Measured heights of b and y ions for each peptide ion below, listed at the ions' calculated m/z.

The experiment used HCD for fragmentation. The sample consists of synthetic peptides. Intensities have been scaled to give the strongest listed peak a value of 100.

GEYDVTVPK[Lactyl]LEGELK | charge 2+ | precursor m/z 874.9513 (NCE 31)
147.113 3 y(1)
187.071 31 b(2)
260.197 6 y(2)
350.135 16 b(3)
446.261 12 y(4)
465.162 18 b(4)
493.282 1 y(8)(2+)
542.816 2 y(9)(2+)
564.230 8 b(5)
575.304 14 y(5)
665.278 9 b(6)
688.388 12 y(6)
764.346 2 b(7)
781.919 1 y(13)(2+)
888.504 5 y(7)
985.556 100 y(8)
1084.625 23 y(9)
1174.599 1 b(10)
1185.672 31 y(10)
1284.741 9 y(11)
1399.768 10 y(12)

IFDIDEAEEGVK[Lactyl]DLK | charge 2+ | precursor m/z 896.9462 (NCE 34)
147.113 12 y(1)
260.197 18 y(2)
261.160 35 b(2)
375.224 18 y(3)
376.187 100 b(3)
575.340 51 y(4)
604.298 3 b(5)
674.408 8 y(5)
731.430 37 y(6)
733.340 1 b(6)
860.472 24 y(7)
989.515 29 y(8)
1060.552 37 y(9)
1189.595 23 y(10)
1304.622 42 y(11)
1417.706 13 y(12)
1532.733 18 y(13)
1679.801 2 y(14)

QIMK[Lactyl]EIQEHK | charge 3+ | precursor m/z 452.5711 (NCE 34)
142.589 2 y(2)(2+)
147.113 60 y(1)
207.111 5 y(3)(2+)
242.150 25 b(2)
284.172 100 y(2)
287.157 7 b(4)(2+)
327.682 8 y(5)(2+)
373.190 12 b(3)
392.203 5 y(6)(2+)
408.220 4 b(6)(2+)
413.214 34 y(3)
472.250 4 b(7)(2+)
492.261 33 y(7)(2+)
541.273 55 y(4)
557.782 15 y(8)(2+)
654.357 61 y(5)
783.400 67 y(6)
983.516 25 y(7)

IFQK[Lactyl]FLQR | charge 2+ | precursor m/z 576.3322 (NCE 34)
175.119 100 y(1)
261.160 8 b(2)
303.178 43 y(2)
389.218 3 b(3)
416.262 77 y(3)
736.403 29 b(5)
763.446 3 y(5)
849.487 16 b(6)
977.545 7 b(7)

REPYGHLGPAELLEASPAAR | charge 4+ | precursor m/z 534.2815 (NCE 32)
175.119 16 y(1)
207.627 19 y(4)(2+)
246.156 2 y(2)
251.143 8 y(5)(2+)
286.151 6 b(2)
317.193 7 y(3)
360.186 1 b(10)(3+)
370.677 7 b(6)(2+)
403.200 1 b(11)(3+)
407.725 2 y(8)(2+)
414.246 45 y(4)
427.219 4 b(7)(2+)
455.730 14 b(8)(2+)
464.267 1 y(9)(2+)
501.278 35 y(5)
504.257 4 b(9)(2+)
539.775 27 b(10)(2+)
546.267 3 b(4)
572.315 43 y(6)
603.289 4 b(5)
604.296 100 b(11)(2+)
660.838 71 b(12)(2+)
701.358 28 y(7)
717.380 18 b(13)(2+)
740.347 8 b(6)
781.902 13 b(14)(2+)
794.926 1 y(16)(2+)
814.442 4 y(8)
853.432 7 b(7)
910.453 4 b(8)
1078.543 1 b(10)
1207.585 1 b(11)
1320.670 1 b(12)

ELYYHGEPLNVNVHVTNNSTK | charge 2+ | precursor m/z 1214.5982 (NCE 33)
243.134 64 b(2)
563.278 29 y(5)
664.326 100 y(6)
706.320 48 b(5)
763.394 32 y(7)
892.384 76 b(7)
900.453 66 y(8)
930.472 30 y(17)(2+)
1113.565 37 y(10)
1528.743 26 b(13)
1536.813 43 y(14)

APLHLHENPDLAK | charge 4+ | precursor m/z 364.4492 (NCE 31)
147.113 100 y(1)
166.121 1 y(3)(2+)
169.097 17 b(2)
218.150 40 y(2)
272.160 51 y(5)(2+)
282.181 4 b(3)
304.828 3 b(8)(3+)
331.234 38 y(3)
337.179 5 b(9)(3+)
346.186 44 y(9)(3+)
391.872 1 y(10)(3+)
399.716 12 b(7)(2+)
419.240 7 b(4)
446.261 22 y(4)
456.738 69 b(8)(2+)
461.917 18 y(12)(3+)
505.264 4 b(9)(2+)
532.324 1 b(5)
562.778 7 b(10)(2+)
587.304 13 y(10)(2+)
619.320 2 b(11)(2+)
643.846 2 y(11)(2+)
669.383 6 b(6)
786.399 1 y(7)
798.426 2 b(7)
912.469 3 b(8)
923.458 2 y(8)
1036.542 1 y(9)